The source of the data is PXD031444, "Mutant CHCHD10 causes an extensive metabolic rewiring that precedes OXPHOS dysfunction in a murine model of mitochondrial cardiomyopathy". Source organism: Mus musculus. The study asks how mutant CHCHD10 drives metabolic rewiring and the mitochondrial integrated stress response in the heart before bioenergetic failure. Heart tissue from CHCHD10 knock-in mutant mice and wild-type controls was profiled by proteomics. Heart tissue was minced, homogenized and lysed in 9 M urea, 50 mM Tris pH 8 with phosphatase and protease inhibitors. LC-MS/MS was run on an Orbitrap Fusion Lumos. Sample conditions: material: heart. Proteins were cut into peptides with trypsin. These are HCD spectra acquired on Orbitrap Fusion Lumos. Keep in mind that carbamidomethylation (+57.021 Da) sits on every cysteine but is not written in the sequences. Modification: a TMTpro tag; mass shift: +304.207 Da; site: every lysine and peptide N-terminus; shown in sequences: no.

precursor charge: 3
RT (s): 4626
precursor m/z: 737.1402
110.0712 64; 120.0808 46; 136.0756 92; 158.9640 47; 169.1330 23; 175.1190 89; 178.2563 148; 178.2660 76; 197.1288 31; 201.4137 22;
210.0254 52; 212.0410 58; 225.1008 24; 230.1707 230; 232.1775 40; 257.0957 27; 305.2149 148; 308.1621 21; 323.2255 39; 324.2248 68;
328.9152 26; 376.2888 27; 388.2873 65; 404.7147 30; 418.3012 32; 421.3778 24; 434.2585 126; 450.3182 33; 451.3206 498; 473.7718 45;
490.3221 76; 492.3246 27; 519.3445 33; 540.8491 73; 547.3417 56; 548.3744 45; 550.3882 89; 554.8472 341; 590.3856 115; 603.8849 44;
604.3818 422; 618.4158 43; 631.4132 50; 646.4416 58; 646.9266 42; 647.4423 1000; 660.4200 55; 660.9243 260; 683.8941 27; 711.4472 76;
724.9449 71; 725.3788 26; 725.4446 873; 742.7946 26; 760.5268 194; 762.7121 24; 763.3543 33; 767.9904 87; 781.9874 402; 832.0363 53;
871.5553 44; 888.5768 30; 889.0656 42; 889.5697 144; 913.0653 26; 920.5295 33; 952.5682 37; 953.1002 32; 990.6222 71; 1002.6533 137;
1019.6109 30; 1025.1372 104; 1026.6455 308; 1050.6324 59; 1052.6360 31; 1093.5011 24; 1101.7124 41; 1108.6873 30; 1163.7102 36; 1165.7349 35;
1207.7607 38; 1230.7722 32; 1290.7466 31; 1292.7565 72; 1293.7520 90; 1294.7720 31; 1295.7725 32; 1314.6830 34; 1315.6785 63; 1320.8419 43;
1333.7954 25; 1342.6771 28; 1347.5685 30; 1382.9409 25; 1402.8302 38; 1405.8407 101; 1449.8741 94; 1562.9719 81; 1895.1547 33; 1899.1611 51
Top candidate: EIKEVIELPVK, probability 0.99
Modified residues: only the fixed ones
Calculated mass: 2208.3915 Da
Matched intensity: 59%
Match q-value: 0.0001
Source protein: 26S proteasome regulatory subunit 8 (Psmc5, P62196)
Residues: 160-170
Taxon: Mus musculus
Order taken from the database: none
Peak assignments: 169.1330 is internal PV-28, 197.1288 is internal PV, 305.2149 is whole tag, 324.2248 is y3(2+), 434.2585 is b1, 451.3206 is y1, 490.3221 is b3(2+), 519.3445 is a2, 547.3417 is b2, 550.3882 is y2, 554.8472 is b4(2+), 604.3818 is b5(2+), 647.4423 is y3, 660.9243 is b6(2+), 725.4446 is b7(2+), 760.5268 is y4, 781.9874 is b8(2+), 832.0363 is y9(2+), 871.5553 is y5-18, 888.5768 is y10(2+), 889.5697 is y5, 1002.6533 is y6, 1101.7124 is y7, 1108.6873 is b4, 1207.7607 is b5, 1230.7722 is y8, 1320.8419 is b6, 1449.8741 is b7, 1562.9719 is b8